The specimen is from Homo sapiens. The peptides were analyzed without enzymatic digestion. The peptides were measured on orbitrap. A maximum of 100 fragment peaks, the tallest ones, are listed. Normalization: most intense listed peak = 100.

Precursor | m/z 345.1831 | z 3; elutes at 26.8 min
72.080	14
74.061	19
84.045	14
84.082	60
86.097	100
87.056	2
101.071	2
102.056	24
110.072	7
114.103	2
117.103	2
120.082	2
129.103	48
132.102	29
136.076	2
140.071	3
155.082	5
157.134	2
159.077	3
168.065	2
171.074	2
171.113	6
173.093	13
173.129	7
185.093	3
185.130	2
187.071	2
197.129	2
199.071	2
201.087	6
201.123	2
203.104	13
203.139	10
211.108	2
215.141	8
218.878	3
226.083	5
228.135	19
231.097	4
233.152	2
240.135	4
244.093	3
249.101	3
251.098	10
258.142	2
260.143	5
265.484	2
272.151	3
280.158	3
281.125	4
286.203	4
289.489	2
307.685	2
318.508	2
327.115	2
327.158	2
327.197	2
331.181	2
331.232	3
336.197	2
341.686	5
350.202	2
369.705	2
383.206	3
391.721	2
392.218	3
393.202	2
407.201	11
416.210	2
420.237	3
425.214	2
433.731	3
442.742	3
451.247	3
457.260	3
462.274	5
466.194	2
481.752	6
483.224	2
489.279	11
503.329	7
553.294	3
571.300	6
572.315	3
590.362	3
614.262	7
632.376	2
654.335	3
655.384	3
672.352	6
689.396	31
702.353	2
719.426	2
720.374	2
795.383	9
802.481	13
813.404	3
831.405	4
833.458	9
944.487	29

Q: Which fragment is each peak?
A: imm(E-H2O) (84.045); imm(K-NH3) (84.082); imm(L/I) (86.097); imm(N) (87.056); imm(E) (102.056); y1 (132.102); a2 (173.093); y2-H2O (185.130); b2 (201.087); y2 (203.139); MKA internal (331.181); y3 (331.232); b7-H2O^2 (407.201); b7^2 (416.210); y4 (462.274); y8^2 (481.752); y5 (590.362); b7-H2O (813.404); b7 (831.405); y7 (833.458); y8-H2O (944.487)

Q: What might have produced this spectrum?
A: AENEKMKAI
Confidence: very strong
Lower-ranked matches: none found

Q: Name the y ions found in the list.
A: y1, y2, y3, y4, y5, y7 and y8.

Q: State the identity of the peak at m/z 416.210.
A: The peak at m/z 416.210 is b7^2: the first 7 residues (AENEKMK), charge 2+.

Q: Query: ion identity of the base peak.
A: m/z 86.097: imm(L/I), the immonium ion of leucine or isoleucine.